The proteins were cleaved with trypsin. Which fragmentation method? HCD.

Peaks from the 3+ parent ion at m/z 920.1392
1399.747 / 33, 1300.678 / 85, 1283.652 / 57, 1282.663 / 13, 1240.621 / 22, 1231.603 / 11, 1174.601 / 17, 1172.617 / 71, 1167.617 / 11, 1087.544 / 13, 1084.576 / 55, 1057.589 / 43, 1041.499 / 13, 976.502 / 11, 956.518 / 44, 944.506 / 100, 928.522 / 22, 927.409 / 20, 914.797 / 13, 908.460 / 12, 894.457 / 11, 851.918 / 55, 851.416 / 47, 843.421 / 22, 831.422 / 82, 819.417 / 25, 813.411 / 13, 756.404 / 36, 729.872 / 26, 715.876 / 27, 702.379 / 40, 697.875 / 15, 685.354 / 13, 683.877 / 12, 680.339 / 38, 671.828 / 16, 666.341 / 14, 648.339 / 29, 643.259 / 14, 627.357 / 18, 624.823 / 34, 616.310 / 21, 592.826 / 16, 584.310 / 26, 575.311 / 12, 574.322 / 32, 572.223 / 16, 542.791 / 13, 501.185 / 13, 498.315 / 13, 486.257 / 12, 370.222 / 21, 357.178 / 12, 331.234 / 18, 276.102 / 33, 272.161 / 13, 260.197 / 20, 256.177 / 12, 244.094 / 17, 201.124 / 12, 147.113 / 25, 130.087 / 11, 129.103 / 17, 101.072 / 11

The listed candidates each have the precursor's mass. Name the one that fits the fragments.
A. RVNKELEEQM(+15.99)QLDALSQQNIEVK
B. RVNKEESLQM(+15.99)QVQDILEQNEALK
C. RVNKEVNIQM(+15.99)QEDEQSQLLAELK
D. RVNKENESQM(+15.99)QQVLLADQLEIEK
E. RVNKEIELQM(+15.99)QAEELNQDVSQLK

Choice B (RVNKEESLQM(+15.99)QVQDILEQNEALK).

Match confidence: 99%
Peak identities: y8 (944.51) | y11 (1300.68) | y7 (831.42) | y10 (1172.62) | y11-NH3 (1283.65) | b14++ M+1 (851.92) | b9 (1084.58) | b14++ (851.42) | b8 (956.52) | y9 (1057.59) | y6 (702.38) | b11++ (680.34) | b6 (756.40) | y12 (1399.75) | internal QM(+15.99) (276.10) | y5 (574.32) | b12++ (729.87) | y1 (147.11) | a8 (928.52) | b3 (370.22) | b10++ (616.31) | y2 (260.20) | b5 (627.36) | y3 (331.23) | y1-H2O (129.10) | internal QD (244.09) | b11-NH3++ (671.83) | b9++ (542.79) | y6-NH3 (685.35) | b4 (498.32) | y11-H2O (1282.66) | y7-H2O (813.41) | internal QDI (357.18) | b2 (256.18) | internal SL (201.12) | y1-NH3 (130.09) | imm. Q (101.07) | b10-CH4SO (1167.62) | b10 (1231.60)